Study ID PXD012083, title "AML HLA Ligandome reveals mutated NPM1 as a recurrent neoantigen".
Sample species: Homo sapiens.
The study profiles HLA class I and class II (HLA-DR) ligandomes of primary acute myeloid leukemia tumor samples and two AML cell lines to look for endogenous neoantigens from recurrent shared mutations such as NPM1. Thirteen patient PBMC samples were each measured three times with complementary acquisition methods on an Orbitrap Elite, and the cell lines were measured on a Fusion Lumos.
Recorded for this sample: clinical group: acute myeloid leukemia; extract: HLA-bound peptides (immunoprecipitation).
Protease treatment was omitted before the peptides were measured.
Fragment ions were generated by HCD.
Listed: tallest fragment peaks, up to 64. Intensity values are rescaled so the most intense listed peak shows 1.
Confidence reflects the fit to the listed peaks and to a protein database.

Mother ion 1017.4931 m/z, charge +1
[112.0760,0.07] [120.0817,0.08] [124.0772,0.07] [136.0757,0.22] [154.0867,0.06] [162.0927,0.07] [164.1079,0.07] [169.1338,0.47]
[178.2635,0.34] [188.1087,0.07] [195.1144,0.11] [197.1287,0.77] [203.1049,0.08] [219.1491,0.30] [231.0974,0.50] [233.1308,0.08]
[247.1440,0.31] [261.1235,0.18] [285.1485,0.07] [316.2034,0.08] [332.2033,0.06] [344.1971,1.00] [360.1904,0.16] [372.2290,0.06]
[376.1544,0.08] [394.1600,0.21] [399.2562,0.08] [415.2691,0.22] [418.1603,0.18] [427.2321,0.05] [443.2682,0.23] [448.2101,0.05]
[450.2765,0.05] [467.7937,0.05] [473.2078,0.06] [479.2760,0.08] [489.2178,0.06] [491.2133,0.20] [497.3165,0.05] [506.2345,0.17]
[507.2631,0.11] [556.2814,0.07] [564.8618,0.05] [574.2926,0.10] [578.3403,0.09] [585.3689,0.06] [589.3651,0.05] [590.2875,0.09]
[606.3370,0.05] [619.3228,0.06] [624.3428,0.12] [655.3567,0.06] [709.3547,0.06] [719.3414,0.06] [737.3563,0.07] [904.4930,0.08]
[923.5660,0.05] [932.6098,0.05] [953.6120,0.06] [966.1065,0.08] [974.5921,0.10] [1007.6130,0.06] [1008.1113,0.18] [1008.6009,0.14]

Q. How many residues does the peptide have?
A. Length: 8 residues.

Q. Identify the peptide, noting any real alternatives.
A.
1. TEYPVFVY: 98%

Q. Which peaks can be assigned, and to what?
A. y5 624.3428; b2 231.0974; b3 394.1600; b4 491.2133; b5 590.2875; b6 737.3563; b4-H2O 473.2078; b6-H2O 719.3414; a2 203.1049; a6 709.3547; imm F 120.0817; imm Y 136.0757

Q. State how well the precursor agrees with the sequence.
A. The calculated m/z equals 1017.4928; accordingly, the error equals +0.3 ppm.

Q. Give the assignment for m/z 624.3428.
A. m/z 624.3428 is labelled y5, which refers to the last 5 residues (PVFVY), charge 1+.